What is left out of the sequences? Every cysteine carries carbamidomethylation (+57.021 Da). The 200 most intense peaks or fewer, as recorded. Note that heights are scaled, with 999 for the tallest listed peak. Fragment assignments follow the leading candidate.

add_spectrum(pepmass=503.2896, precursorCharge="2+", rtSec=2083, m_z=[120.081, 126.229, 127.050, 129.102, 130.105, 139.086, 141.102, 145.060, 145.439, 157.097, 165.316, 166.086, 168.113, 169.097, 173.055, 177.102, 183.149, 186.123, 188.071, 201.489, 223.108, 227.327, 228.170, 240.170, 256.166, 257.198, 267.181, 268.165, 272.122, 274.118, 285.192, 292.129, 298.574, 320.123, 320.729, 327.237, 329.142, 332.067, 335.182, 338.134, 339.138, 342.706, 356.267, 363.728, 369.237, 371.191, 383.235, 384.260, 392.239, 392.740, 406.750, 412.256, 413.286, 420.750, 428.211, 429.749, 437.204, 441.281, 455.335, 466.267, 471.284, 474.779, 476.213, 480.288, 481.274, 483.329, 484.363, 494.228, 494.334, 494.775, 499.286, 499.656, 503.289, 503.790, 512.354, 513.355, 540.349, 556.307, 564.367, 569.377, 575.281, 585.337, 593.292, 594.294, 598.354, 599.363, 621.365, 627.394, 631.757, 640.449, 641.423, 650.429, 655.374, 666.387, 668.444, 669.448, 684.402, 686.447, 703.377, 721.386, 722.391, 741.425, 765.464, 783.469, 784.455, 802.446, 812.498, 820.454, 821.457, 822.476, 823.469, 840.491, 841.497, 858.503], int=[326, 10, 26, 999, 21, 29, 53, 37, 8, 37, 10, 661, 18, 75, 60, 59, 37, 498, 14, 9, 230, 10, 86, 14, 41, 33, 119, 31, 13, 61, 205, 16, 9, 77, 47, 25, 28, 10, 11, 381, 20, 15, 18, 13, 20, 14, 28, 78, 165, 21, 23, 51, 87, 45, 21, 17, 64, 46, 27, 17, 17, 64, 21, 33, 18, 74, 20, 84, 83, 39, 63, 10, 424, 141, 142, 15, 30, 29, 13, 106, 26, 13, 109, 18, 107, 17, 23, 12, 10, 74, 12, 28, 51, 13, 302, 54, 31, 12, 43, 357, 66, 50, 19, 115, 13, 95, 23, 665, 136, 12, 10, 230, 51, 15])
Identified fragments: 166.086 y1 +F, 223.108 y2 +G, 338.134 y3 +N(+0.98), 437.204 y4 +V, 494.228 y5 +G, 593.292 y6 +V, 721.386 y7 +K, 820.454 y8 +V, 474.779 y9^2 +K, 186.123 b2 +GK, 285.192 b3 +V, 413.286 b4 +K, 512.354 b5 +V, 569.377 b6 +G, 668.444 b7 +V, 783.469 b8 +N(+0.98), 392.239 b8^2, 840.491 b9 +G, 420.750 b9^2, 320.123 y3-H2O, 466.267 y9-NH3^2, 168.113 b2-H2O, 169.097 b2-NH3, 267.181 b3-H2O, 268.165 b3-NH3, 650.429 b7-H2O, 765.464 b8-H2O, 383.235 b8-H2O^2, 822.476 b9-H2O, 823.469 b9-NH3, 257.198 a3, 484.363 a5, 640.449 a7, 812.498 a9, 494.775 parent-NH3^2, 503.289 parent^2, 129.102 internal VG-CO, 145.060 internal N(+0.98)G-CO, 157.097 internal VG, 173.055 internal N(+0.98)G, 228.170 internal KV, 256.166 internal VGV, 272.122 internal GVN(+0.98), 327.237 internal VKV, 329.142 internal GVN(+0.98)G, 356.267 internal KVK, 371.191 internal VGVN(+0.98), 384.260 internal VKVG, 455.335 internal KVKV, 120.081 imm F, 130.105 internal VG-CO isotope, 339.138 y3 isotope, 392.740 b8^2 isotope, 503.790 parent^2 isotope, 513.355 b5 isotope, 594.294 y6 isotope, 669.448 b7 isotope, 722.391 y7 isotope, 821.457 y8 isotope, 841.497 b9 isotope
Best match: GKVKVGVN(+0.98)GF
Certainty: confident, 99%
Other candidates: none found
Modifications: deamidation on N8
Backbone bonds with an ion: 9 of 9

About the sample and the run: Source species: Homo sapiens. Fragmented by HCD.